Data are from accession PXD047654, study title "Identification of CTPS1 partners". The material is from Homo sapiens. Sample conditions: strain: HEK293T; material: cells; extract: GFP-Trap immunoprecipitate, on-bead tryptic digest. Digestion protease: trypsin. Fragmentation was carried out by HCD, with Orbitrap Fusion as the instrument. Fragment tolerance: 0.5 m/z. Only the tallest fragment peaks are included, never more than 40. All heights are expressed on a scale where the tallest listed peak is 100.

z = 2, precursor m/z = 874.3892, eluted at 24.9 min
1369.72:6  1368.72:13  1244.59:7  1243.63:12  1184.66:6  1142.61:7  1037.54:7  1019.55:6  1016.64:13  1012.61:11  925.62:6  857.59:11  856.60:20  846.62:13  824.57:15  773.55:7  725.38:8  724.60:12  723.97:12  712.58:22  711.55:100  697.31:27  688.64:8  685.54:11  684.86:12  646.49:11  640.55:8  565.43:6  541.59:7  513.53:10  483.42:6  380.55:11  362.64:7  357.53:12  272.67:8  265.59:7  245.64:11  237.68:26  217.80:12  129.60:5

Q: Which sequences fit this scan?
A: TYDPSGDSTLPTC[+47.9847]SKK (0.85); else something else (0.15)

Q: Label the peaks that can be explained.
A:
362.64  y3
380.55  b3
513.53  y4
684.86  y13++
711.55  y6
712.58  y6 iso1
824.57  y7
925.62  y8
1012.61  y9
1019.55  b10-H2O
1037.54  b10
1184.66  y11
1368.72  y13 or b13-H2O

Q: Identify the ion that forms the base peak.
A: The ion y6 gives the peak at m/z 711.55; it corresponds to the last 6 residues (PTCSKK), charge 1+.

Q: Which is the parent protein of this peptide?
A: Nucleolar protein 58 (NOP58, Q9Y2X3), residues 427 to 442.